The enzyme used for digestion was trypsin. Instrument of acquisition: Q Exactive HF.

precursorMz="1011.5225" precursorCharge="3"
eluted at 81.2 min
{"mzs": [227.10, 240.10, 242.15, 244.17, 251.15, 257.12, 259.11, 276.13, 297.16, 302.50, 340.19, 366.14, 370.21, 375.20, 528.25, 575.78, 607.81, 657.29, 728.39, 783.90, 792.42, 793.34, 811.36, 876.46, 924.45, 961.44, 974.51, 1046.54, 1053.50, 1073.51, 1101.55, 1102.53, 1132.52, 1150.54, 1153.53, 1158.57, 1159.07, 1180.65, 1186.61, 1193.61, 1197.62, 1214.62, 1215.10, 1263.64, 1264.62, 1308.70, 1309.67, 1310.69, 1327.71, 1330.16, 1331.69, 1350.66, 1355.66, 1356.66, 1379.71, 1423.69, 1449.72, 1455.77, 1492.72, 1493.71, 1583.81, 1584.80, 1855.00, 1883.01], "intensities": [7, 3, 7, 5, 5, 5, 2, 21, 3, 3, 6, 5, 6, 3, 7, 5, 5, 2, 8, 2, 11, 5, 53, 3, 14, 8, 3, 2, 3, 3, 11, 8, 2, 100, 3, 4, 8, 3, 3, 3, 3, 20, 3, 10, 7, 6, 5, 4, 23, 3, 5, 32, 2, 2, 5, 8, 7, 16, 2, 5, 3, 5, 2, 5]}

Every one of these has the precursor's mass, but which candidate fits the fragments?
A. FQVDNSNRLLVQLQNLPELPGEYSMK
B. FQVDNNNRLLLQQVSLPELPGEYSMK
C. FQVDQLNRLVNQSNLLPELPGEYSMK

Option B.

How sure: 99%
Ions assigned: 1150.54 y10; 811.36 y7; 1350.66 y12; 1327.71 b11; 276.13 b2; 1214.62 b10; 1455.77 b12; 924.45 y8; 1101.55 b9; 792.42 b13++; 1263.64 y11; 728.39 b12++; 1449.72 y13; 242.15 internal LQ; 227.10 internal PE; 528.25 y4; 370.21 internal LQQ; 340.19 internal LPE; 1883.01 b16; 575.78 y10++; 257.12 internal QQ; 607.81 b10++; 793.34 y7-H2O; 1310.69 b11-NH3; 375.20 b3; 1197.62 b10-NH3; 876.46 b15-H2O++; 1053.50 y9; 1583.81 b13; 657.29 y5; 1046.54 b18-NH3++; 1855.00 a16; 783.90 b13-NH3++; 1132.52 y10-H2O; 259.11 b2-NH3